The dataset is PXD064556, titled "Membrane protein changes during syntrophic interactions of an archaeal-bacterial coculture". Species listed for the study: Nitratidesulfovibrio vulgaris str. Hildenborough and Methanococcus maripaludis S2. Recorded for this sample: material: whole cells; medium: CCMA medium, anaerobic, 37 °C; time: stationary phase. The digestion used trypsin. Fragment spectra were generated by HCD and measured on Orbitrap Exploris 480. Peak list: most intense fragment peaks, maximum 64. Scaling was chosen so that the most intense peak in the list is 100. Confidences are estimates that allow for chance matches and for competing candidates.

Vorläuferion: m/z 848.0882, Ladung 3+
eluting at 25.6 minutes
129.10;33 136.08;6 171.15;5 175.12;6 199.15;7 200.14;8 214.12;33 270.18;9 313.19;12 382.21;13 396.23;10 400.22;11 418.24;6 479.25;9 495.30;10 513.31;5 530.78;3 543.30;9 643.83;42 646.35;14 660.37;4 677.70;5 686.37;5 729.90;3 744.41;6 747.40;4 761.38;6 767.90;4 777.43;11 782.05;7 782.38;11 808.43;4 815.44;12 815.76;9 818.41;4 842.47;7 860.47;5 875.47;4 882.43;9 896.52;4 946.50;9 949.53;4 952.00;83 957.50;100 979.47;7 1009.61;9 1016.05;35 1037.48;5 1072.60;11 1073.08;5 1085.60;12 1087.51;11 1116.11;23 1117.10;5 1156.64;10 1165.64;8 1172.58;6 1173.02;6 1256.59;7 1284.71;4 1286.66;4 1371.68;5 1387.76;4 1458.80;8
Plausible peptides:
- VVAVTDGHGAAYDPEGLDRAELMR - 90%
Monoisotopic mass: 2541.2282 Da; Explained intensity: 19%; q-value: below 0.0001; Source protein: Glu/Leu/Phe/Val dehydrogenase family protein (DVU_0964, Q72DG5); Residues: 660-683; Precursor neutral mass: 2541.243 Da
Peak assignments:
129.10;33[?] 136.08;6[imm(Y)] 171.15;5[a(2)] 175.12;6[y(1)] 199.15;7[b(2)] 200.14;8[?] 214.12;33[?] 270.18;9[b(3)] 313.19;12[?] 382.21;13[?] 396.23;10[?] 400.22;11[?] 418.24;6[?] 479.25;9[?] 495.30;10[?] 513.31;5[?] 530.78;3[y(9)++] 543.30;9[?] 643.83;42[y(11)++] 646.35;14[?] 660.37;4[?] 677.70;5[?] 686.37;5[?] 729.90;3[?] 744.41;6[?] 747.40;4[?] 761.38;6[?] 767.90;4[?] 777.43;11[?] 782.05;7[y(22)+++] 782.38;11[y(22)+++ M+1] 808.43;4[?] 815.44;12[?] 815.76;9[?] 818.41;4[y(14)++] 842.47;7[?] 860.47;5[?] 875.47;4[?] 882.43;9[y(16)++] 896.52;4[?] 946.50;9[?] 949.53;4[?] 952.00;83[?] 957.50;100[?] 979.47;7[y(18)++] 1009.61;9[?] 1016.05;35[?] 1037.48;5[?] 1072.60;11[?] 1073.08;5[?] 1085.60;12[?] 1087.51;11[y(20)++] 1116.11;23[?] 1117.10;5[?] 1156.64;10[?] 1165.64;8[?] 1172.58;6[y(22)++] 1173.02;6[?] 1256.59;7[b(13)] 1284.71;4[?] 1286.66;4[y(11)] 1371.68;5[?] 1387.76;4[?] 1458.80;8[?]
Apparently also in the isolation window: VNVSIKPSALYSQAKPVDVEGSVR/3 at m/z 848.47, with b(2) 214.12, b(3) 313.19, b(4) 400.22, y(4) 418.24, b(5) 513.31, y(6) 646.35, y(7) 761.38, b(9) 896.52, y(9) 957.50, b(10) 1009.61, y(10) 1085.60, y(11) 1156.64, b(13) 1387.76, b(14) 1458.80